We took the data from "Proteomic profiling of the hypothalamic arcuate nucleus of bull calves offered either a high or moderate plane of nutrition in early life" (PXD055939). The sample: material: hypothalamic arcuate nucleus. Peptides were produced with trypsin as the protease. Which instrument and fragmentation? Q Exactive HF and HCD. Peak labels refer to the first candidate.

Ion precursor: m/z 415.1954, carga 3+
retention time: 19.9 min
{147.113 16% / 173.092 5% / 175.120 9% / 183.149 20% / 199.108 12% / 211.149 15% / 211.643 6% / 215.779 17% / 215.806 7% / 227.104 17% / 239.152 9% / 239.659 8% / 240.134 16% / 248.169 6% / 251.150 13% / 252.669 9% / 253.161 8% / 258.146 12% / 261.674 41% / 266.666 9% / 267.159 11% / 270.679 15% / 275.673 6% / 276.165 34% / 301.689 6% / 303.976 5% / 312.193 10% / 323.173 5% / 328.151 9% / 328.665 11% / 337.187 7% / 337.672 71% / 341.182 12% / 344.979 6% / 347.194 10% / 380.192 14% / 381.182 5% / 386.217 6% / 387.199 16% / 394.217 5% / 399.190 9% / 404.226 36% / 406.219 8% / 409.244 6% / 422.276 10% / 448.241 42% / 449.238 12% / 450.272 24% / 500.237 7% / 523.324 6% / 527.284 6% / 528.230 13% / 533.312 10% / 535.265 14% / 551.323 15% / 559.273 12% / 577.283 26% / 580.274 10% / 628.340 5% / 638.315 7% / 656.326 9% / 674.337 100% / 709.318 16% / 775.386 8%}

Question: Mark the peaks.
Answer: y1 (175.120), y2 (276.165), y3 (404.226), y4 (535.265), b2 (251.150), b3 (380.192), b5 (580.274), b6 (709.318), y3-H2O (386.217), y3-NH3 (387.199)

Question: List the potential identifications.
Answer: LHEAEEMQTR (confidence 99%)
Probable co-eluting peptide: QKPITPETAEK, charge 3, m/z 414.56; its peaks: y1 (147.113), y3 (347.194), y4 (448.241), y5 (577.283), y6 (674.337), y7 (775.386)